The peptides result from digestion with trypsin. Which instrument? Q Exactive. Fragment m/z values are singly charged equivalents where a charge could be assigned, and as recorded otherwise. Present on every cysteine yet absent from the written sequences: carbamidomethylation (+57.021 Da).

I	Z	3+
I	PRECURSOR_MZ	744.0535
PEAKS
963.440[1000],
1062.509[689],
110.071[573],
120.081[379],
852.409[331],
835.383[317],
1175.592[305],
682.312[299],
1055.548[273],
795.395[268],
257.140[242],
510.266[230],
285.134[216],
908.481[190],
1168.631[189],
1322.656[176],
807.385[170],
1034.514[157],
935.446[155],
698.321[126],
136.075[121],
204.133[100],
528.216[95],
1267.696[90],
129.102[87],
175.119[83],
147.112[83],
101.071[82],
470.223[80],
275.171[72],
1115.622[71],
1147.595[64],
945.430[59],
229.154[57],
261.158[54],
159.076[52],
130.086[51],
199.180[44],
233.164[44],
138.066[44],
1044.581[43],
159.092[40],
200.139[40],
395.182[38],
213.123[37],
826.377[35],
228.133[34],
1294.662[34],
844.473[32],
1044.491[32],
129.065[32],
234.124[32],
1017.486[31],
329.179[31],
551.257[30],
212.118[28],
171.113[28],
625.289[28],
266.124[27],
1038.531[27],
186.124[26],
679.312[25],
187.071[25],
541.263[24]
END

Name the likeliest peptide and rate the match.
1) HFQDLGHQVLFLIGDYTAR: confident, 99%

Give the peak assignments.
| m/z | ion |
|---|---|
| 101.071 | Q immonium |
| 110.071 | H immonium |
| 120.081 | F immonium |
| 136.075 | Y immonium |
| 171.113 | internal LG |
| 175.119 | y1 |
| 200.139 | internal QV-CO |
| 228.133 | internal QV |
| 233.164 | internal LF-CO |
| 257.140 | a2 |
| 261.158 | internal LF |
| 266.124 | internal HQ |
| 285.134 | b2 |
| 395.182 | b3-H2O |
| 510.266 | y4 |
| 528.216 | b4 |
| 625.289 | y5 |
| 682.312 | y6 |
| 698.321 | b6 |
| 795.395 | y7 |
| 807.385 | a7 |
| 835.383 | b7 |
| 908.481 | y8 |
| 935.446 | a8 |
| 945.430 | b8-H2O |
| 963.440 | b8 |
| 1034.514 | a9 |
| 1038.531 | y9-NH3 |
| 1044.491 | b9-H2O |
| 1055.548 | y9 |
| 1062.509 | b9 |
| 1147.595 | a10 |
| 1168.631 | y10 |
| 1175.592 | b10 |
| 1267.696 | y11 |
| 1294.662 | a11 |
| 1322.656 | b11 |

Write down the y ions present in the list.
y1, y4, y5, y6, y7, y8, y9, y10 and y11.

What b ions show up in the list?
b2, b4, b6, b7, b8, b9, b10 and b11.

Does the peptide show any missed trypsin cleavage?
None were missed.

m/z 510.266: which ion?
It is y4 at m/z 510.266: the last 4 residues (YTAR), charge 1+.